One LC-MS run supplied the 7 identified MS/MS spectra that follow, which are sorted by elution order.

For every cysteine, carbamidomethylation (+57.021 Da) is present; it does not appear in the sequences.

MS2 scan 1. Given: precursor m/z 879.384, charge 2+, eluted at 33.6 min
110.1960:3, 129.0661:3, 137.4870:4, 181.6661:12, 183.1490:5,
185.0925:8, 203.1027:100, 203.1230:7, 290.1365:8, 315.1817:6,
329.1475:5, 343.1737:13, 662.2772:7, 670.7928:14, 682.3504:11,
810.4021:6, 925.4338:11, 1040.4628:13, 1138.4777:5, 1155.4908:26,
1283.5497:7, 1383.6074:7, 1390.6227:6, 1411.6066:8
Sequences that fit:
- DARPIEQDDDQGAGSPS: firm, 99%
Formula: C69H108N22O32; Cleavages seen: 11 of 16; Residues the ladder does not order: D1-R3, P4-E6, P16-S17
Assignments: int. GA at 129.07; y2-H2O at 185.09; y2 at 203.10; y3 at 290.14; a3 at 315.18; y4-H2O at 329.15; b3 at 343.17; b12-NH3^2 at 662.28; b12^2 at 670.79; b6 at 682.35; b7 at 810.40; b8 at 925.43; b9 at 1040.46; b10-NH3 at 1138.48; b10 at 1155.49; b11 at 1283.55; a13 at 1383.61; b13 at 1411.61

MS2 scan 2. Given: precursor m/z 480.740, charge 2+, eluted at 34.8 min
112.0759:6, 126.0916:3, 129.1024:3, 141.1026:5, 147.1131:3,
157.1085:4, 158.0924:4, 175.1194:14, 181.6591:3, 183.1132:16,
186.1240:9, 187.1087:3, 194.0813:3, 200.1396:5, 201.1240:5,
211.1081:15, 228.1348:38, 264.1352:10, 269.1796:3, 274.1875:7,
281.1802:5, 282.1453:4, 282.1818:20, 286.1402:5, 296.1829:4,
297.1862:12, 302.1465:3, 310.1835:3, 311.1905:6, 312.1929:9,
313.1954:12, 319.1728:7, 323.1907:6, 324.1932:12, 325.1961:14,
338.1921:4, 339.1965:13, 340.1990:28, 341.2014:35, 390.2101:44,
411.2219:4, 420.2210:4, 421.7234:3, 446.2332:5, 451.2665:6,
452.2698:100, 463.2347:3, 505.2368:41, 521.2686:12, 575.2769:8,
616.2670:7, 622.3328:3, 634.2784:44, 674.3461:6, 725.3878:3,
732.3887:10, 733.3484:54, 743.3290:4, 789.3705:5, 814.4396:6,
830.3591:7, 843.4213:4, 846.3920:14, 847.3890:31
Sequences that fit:
- LNVEDAGSR: firm, 99%
Formula: C38H65N13O16; Cleavages seen: 7 of 8; Residues the ladder does not order: G7-S8
Assignments: y1-H2O at 157.11; y1-NH3 at 158.09; y1 at 175.12; a2 at 200.14; b2-NH3 at 211.11; b2 at 228.13; y3-NH3 at 302.15; y3 at 319.17; y4 at 390.21; y5 at 505.24; y6-H2O at 616.27; y6 at 634.28; y7 at 733.35; y8-NH3 at 830.36; y8 at 847.39
Probably co-isolated: IGDVEAAER, charge 2, m/z 480.24; its peaks: b3 at 286.14; y4 at 446.23; y5 at 575.28; y6 at 674.35; y7 at 789.37; y8 at 846.39

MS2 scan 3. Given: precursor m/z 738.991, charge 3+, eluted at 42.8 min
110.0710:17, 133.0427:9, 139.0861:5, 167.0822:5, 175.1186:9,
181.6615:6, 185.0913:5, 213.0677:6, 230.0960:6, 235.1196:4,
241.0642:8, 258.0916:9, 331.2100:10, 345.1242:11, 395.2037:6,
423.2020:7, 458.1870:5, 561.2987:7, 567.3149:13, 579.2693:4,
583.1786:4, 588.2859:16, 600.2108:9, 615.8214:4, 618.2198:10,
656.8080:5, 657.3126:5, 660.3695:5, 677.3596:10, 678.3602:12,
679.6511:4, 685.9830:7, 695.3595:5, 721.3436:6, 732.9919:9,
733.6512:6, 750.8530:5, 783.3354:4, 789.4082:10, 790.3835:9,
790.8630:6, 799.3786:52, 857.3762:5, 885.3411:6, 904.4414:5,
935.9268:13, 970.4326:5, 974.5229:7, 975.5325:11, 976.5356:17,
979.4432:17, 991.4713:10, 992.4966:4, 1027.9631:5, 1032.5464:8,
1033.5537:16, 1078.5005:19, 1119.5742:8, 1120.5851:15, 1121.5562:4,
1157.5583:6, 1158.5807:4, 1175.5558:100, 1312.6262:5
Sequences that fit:
- CPSGTDPSTHPSSDEVTEGVR: firm, 99%
Formula: C88H139N27O38S; Cleavages seen: 15 of 20; Residues the ladder does not order: G4-D6, S8-T9, T17-E18, G19-V20
Assignments: immonium H at 110.07; a1 at 133.04; int. PS-H2O at 167.08; y1 at 175.12; int. PS at 185.09; a2 at 230.10; int. HP at 235.12; b2 at 258.09; y3 at 331.21; b3 at 345.12; int. PSTH at 423.20; int. PSGTD at 458.19; y5 at 561.30; y11^2 at 588.29; b6-H2O at 600.21; b6 at 618.22; y12^2 at 656.81; y12^2 M+1 at 657.31; y6 at 660.37; prec-H2O^3 at 732.99; y14^2 at 750.85; y7 at 789.41; y15-NH3^2 at 790.86; y15^2 at 799.38; b9-H2O at 885.34; y8 at 904.44; y18^2 at 935.93; y19-H2O^2 at 970.43; y19^2 at 979.44; y9 at 991.47; y20^2 at 1027.96; y10 at 1078.50; y11-H2O at 1157.56; y11 at 1175.56; y12 at 1312.63

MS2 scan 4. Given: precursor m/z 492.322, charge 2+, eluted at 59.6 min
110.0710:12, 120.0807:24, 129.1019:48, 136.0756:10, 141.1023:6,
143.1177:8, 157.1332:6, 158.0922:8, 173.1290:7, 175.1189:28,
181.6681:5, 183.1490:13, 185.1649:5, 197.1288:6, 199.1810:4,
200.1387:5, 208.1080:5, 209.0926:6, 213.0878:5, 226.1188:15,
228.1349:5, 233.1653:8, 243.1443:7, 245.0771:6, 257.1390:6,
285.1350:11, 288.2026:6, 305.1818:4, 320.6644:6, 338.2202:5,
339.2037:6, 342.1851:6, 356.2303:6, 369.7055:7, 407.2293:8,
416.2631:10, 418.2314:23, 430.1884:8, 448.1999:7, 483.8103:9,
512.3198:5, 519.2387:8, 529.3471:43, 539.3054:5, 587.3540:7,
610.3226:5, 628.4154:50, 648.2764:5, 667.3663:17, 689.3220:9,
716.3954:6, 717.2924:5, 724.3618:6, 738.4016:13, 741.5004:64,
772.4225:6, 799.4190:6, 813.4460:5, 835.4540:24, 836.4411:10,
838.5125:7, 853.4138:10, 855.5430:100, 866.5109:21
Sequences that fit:
- KNLVLQIR: firm, 99%
Formula: C44H82N14O11; Cleavages seen: 7 of 7; Residues the ladder does not order: none
Assignments: y1-NH3 at 158.09; y1 at 175.12; int. NL-CO at 200.14; b2-NH3 at 226.12; int. NL at 228.13; b2 at 243.14; y2 at 288.20; b3-H2O at 338.22; b3-NH3 at 339.20; b3 at 356.23; y3 at 416.26; prec-NH3^2 at 483.81; y4-NH3 at 512.32; y4 at 529.35; y5 at 628.42; y6 at 741.50; y7-NH3 at 838.51; y7 at 855.54

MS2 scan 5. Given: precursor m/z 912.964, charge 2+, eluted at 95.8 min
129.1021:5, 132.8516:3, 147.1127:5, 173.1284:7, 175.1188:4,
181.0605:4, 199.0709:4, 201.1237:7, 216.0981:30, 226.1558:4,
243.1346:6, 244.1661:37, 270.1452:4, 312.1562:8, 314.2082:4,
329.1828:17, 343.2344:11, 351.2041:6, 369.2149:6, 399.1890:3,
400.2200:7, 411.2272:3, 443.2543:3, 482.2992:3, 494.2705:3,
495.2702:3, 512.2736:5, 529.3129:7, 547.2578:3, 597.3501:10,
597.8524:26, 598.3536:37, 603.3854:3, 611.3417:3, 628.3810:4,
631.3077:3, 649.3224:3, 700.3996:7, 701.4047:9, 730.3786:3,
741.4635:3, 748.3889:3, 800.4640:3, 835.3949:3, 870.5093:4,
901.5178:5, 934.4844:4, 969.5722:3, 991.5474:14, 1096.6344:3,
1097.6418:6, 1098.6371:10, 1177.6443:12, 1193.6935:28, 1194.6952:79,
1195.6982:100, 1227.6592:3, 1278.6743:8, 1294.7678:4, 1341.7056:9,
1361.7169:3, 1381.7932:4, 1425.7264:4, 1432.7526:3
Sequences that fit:
- SQLAM(+15.99)TWGTETFIVPK: firm, 99%
Formula: C83H129N19O25S; Cleavages seen: 9 of 15; Residues the ladder does not order: S1-Q2, T6-W7, G8-T11, F12-I13
Assignments: y1-H2O at 129.10; y1 at 147.11; b2-NH3 at 199.07; b2 at 216.10; y2-H2O at 226.16; y2 at 244.17; b3-NH3 at 312.16; b3 at 329.18; y3 at 343.23; b4 at 400.22; b5 at 547.26; y5 at 603.39; y9 at 991.55; y11 at 1278.67; y12-CH4SO at 1361.72; y13-CH4SO at 1432.75
Probably co-isolated: TVLESVPPVTVPSEIVR, charge 2, m/z 911.52; its peaks: y1 at 175.12; b2 at 201.12; b3 at 314.21; b4 at 443.25; y6 at 700.40; y10 at 1096.63; y11 at 1193.69

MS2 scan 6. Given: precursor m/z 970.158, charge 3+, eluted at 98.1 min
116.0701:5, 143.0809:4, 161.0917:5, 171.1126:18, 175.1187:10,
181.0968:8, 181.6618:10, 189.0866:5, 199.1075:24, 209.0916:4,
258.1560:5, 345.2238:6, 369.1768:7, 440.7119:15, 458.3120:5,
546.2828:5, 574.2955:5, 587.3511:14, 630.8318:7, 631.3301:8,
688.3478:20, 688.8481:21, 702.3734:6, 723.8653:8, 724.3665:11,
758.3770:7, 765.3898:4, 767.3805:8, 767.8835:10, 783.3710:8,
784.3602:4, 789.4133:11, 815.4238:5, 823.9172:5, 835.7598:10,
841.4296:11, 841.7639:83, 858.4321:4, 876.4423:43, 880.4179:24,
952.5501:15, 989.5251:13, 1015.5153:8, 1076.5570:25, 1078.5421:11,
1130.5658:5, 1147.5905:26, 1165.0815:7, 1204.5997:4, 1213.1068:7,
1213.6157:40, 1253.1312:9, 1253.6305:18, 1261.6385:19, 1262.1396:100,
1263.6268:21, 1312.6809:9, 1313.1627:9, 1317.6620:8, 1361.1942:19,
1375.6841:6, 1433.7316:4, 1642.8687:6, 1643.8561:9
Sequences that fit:
- STPTPPALDRDDPLGLDASLSSDEIAVR: firm, 99%
Formula: C123H202N34O47; Cleavages seen: 16 of 27; Residues the ladder does not order: S1-T2, P3-T4, P6-D12, P13-G15, A26-V27
Assignments: a2 at 161.09; y1 at 175.12; b2 at 189.09; y3 at 345.22; b4-H2O at 369.18; y4 at 458.31; y11^2 at 574.30; y5 at 587.35; y13^2 at 688.35; y13^2 M+1 at 688.85; y6 at 702.37; b15-H2O^2 at 758.38; b15^2 at 767.38; b15^2 M+1 at 767.88; y7 at 789.41; b16-NH3^2 at 815.42; b16^2 at 823.92; y8-H2O at 858.43; y8 at 876.44; y9 at 989.53; y10 at 1076.56; y11-NH3 at 1130.57; y11 at 1147.59; y23-NH3^2 at 1204.60; y23^2 at 1213.11; y24-NH3^2 at 1253.13; y24-NH3^2 M+1 at 1253.63; y24^2 at 1261.64; y13 at 1375.68; y16 at 1642.87

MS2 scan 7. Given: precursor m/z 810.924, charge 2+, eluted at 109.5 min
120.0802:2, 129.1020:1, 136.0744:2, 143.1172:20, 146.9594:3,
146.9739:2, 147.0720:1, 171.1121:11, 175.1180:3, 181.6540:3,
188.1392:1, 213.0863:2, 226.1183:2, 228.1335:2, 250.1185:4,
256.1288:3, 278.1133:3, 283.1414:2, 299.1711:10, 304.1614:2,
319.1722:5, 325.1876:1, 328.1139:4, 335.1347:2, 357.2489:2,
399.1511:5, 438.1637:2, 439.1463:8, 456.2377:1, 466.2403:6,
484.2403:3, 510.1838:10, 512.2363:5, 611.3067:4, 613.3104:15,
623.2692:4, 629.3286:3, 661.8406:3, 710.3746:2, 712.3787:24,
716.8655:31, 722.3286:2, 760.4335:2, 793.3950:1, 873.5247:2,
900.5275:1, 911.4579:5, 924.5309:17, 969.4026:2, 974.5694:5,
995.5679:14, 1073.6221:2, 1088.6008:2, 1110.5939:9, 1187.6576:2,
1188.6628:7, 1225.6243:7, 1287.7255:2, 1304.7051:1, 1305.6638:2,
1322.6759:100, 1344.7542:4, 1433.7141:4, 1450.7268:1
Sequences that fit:
- AVQPDDALVVFFGSR: firm, 99%
Formula: C74H113N19O22; Cleavages seen: 11 of 14; Residues the ladder does not order: A1-V2, L8-V9, G13-S14
Assignments: immonium F at 120.08; a2 at 143.12; b2 at 171.11; y1 at 175.12; int. PD at 213.09; int. QP at 226.12; int. VQ at 228.13; b3 at 299.17; y3 at 319.17; int. VQP at 325.19; int. PDD at 328.11; int. PDDA at 399.15; y4 at 466.24; int. PDDAL at 512.24; int. PDDALV at 611.31; y5 at 613.31; y12^2 at 661.84; y6 at 712.38; y13-H2O^2 at 716.87; y8 at 924.53; y9 at 995.57; y10 at 1110.59; y11 at 1225.62; y12 at 1322.68; y13-NH3 at 1433.71; y13 at 1450.73
Probably co-isolated: NYGVDVTIVEFLPR, charge 2, m/z 811.43; its peaks: b2 at 278.11; b3 at 335.13; y6 at 760.43; y7 at 873.52; y8 at 974.57; y10 at 1188.66; y11 at 1287.73; y12 at 1344.75

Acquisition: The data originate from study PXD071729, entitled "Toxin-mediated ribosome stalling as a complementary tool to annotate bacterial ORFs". The origin of the sample is Mycobacterium tuberculosis H37Rv. Enzymatic digestion was performed using trypsin. The instrument was Orbitrap Eclipse.